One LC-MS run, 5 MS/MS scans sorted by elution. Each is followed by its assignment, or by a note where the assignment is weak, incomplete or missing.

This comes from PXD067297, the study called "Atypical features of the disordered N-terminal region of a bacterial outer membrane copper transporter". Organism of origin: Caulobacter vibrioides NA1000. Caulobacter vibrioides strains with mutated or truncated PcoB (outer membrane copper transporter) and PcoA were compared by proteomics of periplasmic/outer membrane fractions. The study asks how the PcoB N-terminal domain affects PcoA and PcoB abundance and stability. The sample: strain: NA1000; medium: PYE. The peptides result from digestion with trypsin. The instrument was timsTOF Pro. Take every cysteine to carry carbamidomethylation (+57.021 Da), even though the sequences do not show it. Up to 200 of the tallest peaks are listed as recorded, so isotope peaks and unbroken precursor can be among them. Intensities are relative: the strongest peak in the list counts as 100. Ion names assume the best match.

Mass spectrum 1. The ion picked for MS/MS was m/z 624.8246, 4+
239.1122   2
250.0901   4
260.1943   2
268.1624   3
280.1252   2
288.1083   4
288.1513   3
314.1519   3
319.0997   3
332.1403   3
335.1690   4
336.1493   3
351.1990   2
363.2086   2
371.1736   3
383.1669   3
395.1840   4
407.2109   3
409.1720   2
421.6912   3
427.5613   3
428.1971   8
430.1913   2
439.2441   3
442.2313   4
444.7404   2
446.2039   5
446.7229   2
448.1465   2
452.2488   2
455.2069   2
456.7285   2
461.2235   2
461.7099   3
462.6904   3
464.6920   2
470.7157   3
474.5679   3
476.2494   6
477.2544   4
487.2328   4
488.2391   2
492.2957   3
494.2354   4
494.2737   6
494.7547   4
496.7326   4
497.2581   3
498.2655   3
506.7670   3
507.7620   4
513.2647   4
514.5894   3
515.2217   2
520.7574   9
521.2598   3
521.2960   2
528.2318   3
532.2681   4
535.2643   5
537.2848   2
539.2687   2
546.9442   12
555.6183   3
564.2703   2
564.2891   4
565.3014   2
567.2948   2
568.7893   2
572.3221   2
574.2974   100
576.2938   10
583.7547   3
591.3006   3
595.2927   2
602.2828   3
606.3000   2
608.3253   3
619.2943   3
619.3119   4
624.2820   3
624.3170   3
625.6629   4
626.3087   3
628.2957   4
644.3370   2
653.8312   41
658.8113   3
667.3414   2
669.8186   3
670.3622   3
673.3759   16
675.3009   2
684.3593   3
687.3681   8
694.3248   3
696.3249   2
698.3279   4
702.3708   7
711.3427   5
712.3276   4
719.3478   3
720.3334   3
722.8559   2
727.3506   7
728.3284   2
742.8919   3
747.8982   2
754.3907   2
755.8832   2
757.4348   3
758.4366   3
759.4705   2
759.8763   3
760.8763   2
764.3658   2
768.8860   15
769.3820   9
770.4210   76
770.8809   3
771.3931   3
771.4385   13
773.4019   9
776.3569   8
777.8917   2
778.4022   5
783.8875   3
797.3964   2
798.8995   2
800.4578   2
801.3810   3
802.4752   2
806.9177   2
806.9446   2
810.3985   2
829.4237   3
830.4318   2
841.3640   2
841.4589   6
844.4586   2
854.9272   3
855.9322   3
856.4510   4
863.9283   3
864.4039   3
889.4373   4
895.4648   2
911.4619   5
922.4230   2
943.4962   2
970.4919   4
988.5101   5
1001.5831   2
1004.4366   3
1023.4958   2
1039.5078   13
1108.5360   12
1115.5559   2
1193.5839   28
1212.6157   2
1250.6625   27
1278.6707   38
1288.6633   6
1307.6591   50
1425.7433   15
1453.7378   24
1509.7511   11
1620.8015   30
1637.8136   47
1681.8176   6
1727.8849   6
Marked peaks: 268.1624 b3-H2O, 428.1971 internal PAMQ, 446.7229 b9-H2O++, 494.2737 b5, 565.3014 b6, 568.7893 b11++, 574.2974 y5, 576.2938 b17+++, 624.3170 internal PVPAMQ, 653.8312 b13++, 673.3759 y6, 684.3593 b7-H2O, 702.3708 b7, 768.8860 b15-H2O++, 769.3820 b15-H2O++ isotope, 770.4210 y7, 773.4019 b8, 777.8917 b15++, 841.4589 y8, 854.9272 b17-H2O++, 863.9283 b17++, 889.4373 y17-NH3++, 1039.5078 b10, 1193.5839 b12, 1288.6633 b13-H2O, 1425.7433 a14, 1453.7378 b14, 1637.8136 b16-H2O
Possible peptides:
- VVSHAAHAHEPGLFTTAPVPAMQK	very likely, 90%

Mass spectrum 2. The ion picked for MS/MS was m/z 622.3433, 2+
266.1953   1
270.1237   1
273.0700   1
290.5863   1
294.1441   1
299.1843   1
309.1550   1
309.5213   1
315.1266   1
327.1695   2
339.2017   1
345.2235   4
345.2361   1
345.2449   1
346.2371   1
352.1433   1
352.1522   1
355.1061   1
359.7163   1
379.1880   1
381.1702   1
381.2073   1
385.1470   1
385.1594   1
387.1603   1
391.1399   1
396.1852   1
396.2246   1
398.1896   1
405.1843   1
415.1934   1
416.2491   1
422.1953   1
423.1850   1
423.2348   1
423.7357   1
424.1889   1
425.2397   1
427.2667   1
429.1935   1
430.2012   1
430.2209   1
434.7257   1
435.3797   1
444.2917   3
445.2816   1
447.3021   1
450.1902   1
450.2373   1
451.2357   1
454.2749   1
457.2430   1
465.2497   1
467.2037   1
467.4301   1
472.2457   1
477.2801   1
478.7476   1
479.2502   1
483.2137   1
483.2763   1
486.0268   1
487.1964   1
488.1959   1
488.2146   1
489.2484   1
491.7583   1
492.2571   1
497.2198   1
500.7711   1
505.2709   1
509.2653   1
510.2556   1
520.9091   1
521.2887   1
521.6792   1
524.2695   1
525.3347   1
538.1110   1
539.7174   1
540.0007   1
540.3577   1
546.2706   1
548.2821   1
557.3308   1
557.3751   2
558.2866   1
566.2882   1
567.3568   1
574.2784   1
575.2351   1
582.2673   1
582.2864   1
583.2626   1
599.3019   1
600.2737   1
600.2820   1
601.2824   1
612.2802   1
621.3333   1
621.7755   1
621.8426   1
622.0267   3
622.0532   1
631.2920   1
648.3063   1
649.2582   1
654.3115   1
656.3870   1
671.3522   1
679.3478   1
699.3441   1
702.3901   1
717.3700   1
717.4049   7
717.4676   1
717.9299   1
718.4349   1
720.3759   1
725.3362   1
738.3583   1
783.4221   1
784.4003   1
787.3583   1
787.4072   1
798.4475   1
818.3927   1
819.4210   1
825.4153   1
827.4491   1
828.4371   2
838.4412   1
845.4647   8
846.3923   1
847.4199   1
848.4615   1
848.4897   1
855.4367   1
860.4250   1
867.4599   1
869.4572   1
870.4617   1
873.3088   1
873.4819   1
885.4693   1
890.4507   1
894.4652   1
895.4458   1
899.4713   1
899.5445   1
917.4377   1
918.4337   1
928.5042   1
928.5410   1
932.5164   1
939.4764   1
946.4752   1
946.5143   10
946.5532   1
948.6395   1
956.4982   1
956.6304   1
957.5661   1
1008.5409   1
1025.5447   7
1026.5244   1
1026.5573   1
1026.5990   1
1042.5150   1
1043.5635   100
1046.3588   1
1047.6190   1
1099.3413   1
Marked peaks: 345.2235 y3, 423.2348 y7++, 427.2667 y4-NH3, 444.2917 y4, 465.2497 y8-NH3++, 487.1964 internal PTQC, 509.2653 b5-H2O, 510.2556 b5-NH3, 557.3751 y5, 600.2820 internal PTQCL, 601.2824 internal PTQCL isotope, 699.3441 internal PTQCLV, 717.4049 y6, 828.4371 y7-NH3, 845.4647 y7, 899.4713 b8, 928.5042 y8-H2O, 946.5143 y8, 1025.5447 y9-H2O, 1043.5635 y9
Possible peptides:
- SIPTQCLVGLR	near certain, 99%

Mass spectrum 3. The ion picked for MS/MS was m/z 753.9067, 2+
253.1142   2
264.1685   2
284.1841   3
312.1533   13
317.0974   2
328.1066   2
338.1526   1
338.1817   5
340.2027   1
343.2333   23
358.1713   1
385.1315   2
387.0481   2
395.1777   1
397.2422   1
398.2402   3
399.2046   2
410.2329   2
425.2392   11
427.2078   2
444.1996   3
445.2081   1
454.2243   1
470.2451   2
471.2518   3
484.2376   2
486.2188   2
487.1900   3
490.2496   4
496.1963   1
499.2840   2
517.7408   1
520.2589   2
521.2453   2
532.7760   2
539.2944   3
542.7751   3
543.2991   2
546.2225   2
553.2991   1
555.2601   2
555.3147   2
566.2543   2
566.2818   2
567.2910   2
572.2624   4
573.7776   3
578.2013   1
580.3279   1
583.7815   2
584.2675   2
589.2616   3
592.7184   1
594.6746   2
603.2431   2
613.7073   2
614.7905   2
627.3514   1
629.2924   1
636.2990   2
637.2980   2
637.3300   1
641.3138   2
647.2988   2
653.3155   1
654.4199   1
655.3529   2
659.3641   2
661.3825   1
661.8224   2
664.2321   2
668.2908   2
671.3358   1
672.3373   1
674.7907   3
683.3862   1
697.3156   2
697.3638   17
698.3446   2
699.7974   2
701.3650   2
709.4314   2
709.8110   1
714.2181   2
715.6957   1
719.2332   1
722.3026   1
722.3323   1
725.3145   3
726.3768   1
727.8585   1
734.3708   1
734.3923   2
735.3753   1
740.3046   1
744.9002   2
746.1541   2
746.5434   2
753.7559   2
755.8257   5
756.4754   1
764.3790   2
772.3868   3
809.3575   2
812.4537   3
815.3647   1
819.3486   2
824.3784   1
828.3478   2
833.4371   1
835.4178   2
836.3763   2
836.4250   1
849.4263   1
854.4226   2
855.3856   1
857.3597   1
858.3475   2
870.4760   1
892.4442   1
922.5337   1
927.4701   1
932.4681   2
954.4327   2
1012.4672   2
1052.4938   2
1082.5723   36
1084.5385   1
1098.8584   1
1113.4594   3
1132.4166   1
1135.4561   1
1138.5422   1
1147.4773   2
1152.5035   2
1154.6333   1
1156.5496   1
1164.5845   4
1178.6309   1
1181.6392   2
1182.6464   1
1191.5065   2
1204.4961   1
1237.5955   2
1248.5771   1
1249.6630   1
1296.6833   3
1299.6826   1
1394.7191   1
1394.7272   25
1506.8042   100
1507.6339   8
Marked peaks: 312.1533 internal PDV, 343.2333 y3, 397.2422 a4, 425.2392 b4, 654.4199 y6, 697.3638 y13++, 744.9002 parent-H2O++, 1082.5723 y10, 1164.5845 b11, 1181.6392 y11, 1182.6464 y11 isotope, 1506.8042 parent
Possible peptides:
- IPDVPDDTPTIPVK	very likely, 90%

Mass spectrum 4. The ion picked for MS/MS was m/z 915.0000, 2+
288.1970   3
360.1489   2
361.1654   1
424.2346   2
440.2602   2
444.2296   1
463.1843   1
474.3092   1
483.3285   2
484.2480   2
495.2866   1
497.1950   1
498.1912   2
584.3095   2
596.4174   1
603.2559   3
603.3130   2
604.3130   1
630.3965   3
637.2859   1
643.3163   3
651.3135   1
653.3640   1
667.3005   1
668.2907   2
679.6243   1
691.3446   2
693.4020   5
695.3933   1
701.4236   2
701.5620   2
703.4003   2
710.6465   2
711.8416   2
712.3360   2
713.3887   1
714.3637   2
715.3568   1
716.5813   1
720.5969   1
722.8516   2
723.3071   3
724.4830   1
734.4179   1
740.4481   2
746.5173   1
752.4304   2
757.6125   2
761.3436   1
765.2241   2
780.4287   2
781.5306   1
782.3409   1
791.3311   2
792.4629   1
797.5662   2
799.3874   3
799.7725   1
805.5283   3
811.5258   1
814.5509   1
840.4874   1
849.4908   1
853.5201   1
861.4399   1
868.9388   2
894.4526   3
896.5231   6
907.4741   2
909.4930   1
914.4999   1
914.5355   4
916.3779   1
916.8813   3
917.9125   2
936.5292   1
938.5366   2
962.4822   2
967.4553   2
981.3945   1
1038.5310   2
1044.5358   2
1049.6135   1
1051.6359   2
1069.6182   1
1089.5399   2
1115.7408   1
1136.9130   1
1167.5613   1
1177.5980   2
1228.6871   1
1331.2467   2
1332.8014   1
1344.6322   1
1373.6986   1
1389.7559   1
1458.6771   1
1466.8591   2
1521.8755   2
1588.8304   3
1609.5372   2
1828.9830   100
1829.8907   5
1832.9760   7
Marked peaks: 440.2602 y4, 497.1950 b5, 667.3005 b7, 693.4020 y7, 752.4304 y16-NH3++, 780.4287 y17-H2O++, 792.4629 y8, 849.4908 y9, 936.5292 y10, 962.4822 b10-H2O, 1049.6135 y11, 1332.8014 y14, 1389.7559 b15, 1828.9830 parent
Possible peptides:
- HNGGMGLLLSGVPGVPPAR	very likely, 90%

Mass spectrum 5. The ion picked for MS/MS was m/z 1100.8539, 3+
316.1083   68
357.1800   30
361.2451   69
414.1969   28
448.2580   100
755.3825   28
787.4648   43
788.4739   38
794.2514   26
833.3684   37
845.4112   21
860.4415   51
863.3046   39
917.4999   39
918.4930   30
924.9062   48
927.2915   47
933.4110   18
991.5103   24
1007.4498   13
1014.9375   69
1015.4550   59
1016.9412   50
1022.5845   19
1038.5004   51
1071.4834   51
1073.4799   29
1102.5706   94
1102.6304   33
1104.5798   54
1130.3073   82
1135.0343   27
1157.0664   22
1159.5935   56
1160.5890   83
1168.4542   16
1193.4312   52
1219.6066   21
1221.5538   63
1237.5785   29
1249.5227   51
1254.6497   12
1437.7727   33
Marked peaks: 361.2451 y3, 787.4648 y7, 788.4739 y7 isotope, 860.4415 b8, 1102.5706 b10, 1159.5935 y11, 1254.6497 y12-H2O
Possible peptides:
- AYLVENAVELDDDAM(+15.99)EAYLGGEEPSIETIK	toss-up, 60%
- anything else	toss-up, 40%